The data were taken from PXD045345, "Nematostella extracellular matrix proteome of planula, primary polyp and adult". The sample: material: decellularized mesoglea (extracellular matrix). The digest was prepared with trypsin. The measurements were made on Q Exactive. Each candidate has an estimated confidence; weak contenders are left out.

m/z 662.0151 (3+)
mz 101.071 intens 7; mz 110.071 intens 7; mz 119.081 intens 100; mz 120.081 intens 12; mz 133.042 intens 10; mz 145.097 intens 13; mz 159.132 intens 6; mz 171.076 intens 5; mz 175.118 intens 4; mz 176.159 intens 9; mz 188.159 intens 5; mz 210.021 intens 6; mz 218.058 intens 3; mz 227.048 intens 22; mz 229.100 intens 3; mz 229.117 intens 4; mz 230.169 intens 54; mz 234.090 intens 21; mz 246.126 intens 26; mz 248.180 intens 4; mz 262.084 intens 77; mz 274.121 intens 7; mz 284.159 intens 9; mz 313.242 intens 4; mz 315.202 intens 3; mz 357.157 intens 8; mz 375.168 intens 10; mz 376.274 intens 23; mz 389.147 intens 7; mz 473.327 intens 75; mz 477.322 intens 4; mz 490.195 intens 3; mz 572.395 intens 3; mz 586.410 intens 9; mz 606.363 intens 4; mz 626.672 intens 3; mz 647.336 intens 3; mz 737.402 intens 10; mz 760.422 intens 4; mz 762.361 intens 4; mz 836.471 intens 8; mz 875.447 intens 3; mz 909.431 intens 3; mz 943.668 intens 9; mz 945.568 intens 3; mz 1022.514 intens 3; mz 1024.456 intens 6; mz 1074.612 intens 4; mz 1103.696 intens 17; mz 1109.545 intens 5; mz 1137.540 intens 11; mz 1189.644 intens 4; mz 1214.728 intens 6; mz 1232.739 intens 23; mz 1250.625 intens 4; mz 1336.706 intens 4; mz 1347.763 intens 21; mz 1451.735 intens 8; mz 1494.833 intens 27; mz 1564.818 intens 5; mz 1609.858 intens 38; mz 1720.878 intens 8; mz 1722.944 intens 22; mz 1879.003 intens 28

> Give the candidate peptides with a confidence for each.
TC[+57.0215]IDFDEC[+57.0215]K[+229.1629]LPK[+229.1629] (firm, 99%)

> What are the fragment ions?
imm(F) at 120.081, imm(C(cam)) at 133.042, ID internal at 229.117, intact tag at 230.169, a2 at 234.090, C[+57.0215]I-CO internal at 246.126, b2 at 262.084, C[+57.0215]I internal at 274.121, b3-H2O at 357.157, b3 at 375.168, y1 at 376.274, C[+57.0215]ID internal at 389.147, y2 at 473.327, b4 at 490.195, y3 at 586.410, EC[+57.0215]K[+229.1629] internal at 647.336, EC[+57.0215]K[+229.1629]L internal at 760.422, DEC[+57.0215]K[+229.1629] internal at 762.361, y4 at 943.668, y5 at 1103.696, y6-H2O at 1214.728, y6 at 1232.739, y7 at 1347.763, y8 at 1494.833, y9 at 1609.858, y10 at 1722.944

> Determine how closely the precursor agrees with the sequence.
We calculate m/z 662.0143, so the error is +1.2 ppm.